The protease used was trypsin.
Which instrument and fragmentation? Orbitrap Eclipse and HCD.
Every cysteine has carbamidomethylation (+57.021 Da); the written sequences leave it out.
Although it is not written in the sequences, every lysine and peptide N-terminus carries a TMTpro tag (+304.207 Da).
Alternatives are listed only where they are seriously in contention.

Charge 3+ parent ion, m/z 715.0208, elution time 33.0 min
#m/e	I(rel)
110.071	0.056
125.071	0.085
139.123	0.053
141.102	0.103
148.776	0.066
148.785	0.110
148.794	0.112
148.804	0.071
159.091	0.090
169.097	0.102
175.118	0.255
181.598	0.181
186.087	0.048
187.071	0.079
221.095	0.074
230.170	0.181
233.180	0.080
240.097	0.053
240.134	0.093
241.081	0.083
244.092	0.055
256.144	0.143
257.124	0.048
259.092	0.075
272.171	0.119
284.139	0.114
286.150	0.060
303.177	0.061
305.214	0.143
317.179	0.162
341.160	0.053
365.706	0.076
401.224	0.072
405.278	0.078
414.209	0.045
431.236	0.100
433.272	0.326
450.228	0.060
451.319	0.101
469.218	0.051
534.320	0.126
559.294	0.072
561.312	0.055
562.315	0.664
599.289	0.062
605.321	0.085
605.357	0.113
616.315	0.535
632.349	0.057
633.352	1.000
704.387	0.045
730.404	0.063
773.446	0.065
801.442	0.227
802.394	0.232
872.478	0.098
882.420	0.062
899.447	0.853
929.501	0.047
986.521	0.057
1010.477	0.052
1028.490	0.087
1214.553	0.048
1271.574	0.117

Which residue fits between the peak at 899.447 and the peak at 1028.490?
The observed gap, 129.043, agrees with the residue mass of glutamate (E), 129.043.

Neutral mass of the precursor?
The calculation (m/z − 1.00728) × 3 returns 2142.041 Da.

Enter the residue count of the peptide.
Residues: 17.

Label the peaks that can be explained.
633.352 is b3, 899.447 is y7, 562.315 is b2, 616.315 is y5, 433.272 is b1, 175.118 is y1, 802.394 is y6, 801.442 is b5, 256.144 is int(PW-CO), 305.214 is tag ion, 534.320 is a2, 1271.574 is y11, 284.139 is int(PW), 605.357 is a3, 141.102 is int(AP-CO), 169.097 is int(AP), 431.236 is y3, 872.478 is b6, 240.134 is int(APA), 159.091 is Imm-W, 1028.490 is y8, 241.081 is int(EE-H2O), 187.071 is int(GE), 405.278 is a1, 259.092 is int(EE), 559.294 is y4, 773.446 is a5, 730.404 is b4, 599.289 is y5-NH3, 882.420 is y7-NH3, 303.177 is y2, 286.150 is y2-NH3, 450.228 is y7++, 986.521 is b8, 244.092 is int(GGE), 341.160 is int(PWG), 1010.477 is y8-H2O, 469.218 is int(PWGQ), 186.087 is int(GQ), 257.124 is int(QQ), 1214.553 is y10, 929.501 is b7, 414.209 is y3-NH3

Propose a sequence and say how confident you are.
QEAPAAGGEEPWGQQQR
Confidence: 0.99

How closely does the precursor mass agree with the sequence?
Expected m/z 715.0211; deviation -0.4 ppm.

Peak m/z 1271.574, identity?
The ion observed at m/z 1271.574 is y11. It represents the last 11 residues (GGEEPWGQQQR), charge 1+.

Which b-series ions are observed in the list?
b1, b2, b3, b4, b5, b6, b7 and b8.

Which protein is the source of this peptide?
Protein HEXIM1 (Hexim1, Q8R409), residues 127 to 143.